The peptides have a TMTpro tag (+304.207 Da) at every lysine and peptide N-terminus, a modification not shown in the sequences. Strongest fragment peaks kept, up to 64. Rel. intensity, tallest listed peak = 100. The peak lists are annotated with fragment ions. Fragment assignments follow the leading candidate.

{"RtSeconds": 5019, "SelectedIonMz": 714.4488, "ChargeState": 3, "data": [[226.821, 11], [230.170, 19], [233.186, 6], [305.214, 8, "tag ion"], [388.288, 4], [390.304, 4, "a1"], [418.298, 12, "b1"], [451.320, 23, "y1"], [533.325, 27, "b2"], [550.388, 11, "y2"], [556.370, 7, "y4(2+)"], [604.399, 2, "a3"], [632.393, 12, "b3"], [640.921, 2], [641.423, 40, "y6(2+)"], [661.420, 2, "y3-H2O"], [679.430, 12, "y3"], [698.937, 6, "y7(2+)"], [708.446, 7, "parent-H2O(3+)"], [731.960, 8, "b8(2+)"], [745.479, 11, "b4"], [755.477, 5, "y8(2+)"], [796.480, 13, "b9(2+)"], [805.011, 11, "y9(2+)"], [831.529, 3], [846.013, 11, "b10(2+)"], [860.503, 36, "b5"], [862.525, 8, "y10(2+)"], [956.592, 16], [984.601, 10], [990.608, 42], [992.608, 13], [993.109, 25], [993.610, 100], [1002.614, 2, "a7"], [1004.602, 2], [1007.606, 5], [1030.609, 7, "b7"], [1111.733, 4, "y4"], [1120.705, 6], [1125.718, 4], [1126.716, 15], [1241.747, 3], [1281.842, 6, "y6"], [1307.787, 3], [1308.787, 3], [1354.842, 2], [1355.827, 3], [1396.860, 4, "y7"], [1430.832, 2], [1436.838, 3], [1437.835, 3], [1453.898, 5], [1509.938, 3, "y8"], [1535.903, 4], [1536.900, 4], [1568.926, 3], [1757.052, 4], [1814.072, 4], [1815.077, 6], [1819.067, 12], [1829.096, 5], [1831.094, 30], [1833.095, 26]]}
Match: LDVLDGLKEVK
ID confidence: near certain, 99%
PTMs: only the fixed ones
Explained intensity: 42%
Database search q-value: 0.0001
Residues the ladder does not order: G6-L7

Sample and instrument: Digestion protease: trypsin. The experiment used Orbitrap Fusion Lumos as its mass spectrometer.